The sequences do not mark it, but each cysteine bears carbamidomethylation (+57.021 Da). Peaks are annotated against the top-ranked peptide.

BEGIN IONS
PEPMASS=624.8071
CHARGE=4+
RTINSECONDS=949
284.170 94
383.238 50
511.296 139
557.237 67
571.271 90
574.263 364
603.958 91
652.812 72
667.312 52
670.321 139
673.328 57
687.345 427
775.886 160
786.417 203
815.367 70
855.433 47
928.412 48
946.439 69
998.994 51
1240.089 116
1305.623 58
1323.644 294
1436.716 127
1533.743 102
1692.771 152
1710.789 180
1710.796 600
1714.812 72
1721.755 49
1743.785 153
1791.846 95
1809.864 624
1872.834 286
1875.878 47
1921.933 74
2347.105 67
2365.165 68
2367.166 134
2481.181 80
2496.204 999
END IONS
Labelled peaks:
284.17	y2
383.24	y3
511.30	y4
557.24	b5-NH3
574.26	b5
603.96	y15+++
670.32	b6-NH3
687.35	b6
775.89	y13++
786.42	b7
815.37	b14++
928.41	b16-NH3++
946.44	b8
1305.62	y11-H2O
1323.64	y11
1436.72	y12
1533.74	y13-NH3
1692.77	y14-H2O
1710.80	y14
1743.79	b15
1791.85	y15-H2O
1809.86	y15
1872.83	b16
2365.17	y20
2496.20	parent
Sequence: MKDQAIVCNIGHFDNEIQVHK (confidence 0.99)
Mods: only the fixed ones
Elemental formula: C107H170N32O33S2
Matched intensity: 82%
Bonds covered: 13 of 20
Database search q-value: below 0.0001
Protein: Adenosylhomocysteinase (ahcY, B2UR10)
Observed mass: 2495.199 Da
Order not fixed by the main ion series: K2-A5, G11-D14, H20-K21

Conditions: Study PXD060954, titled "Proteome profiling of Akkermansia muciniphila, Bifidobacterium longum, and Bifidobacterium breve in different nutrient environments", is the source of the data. The sample material stems from Akkermansia muciniphila ATCC BAA-835. Sample conditions: strain: ATCC BAA-835; treatment: monoculture; medium: BHI base medium; material: cell pellet; time: 24 h. The protein sample was treated with trypsin for digestion. Instrument | timsTOF Pro.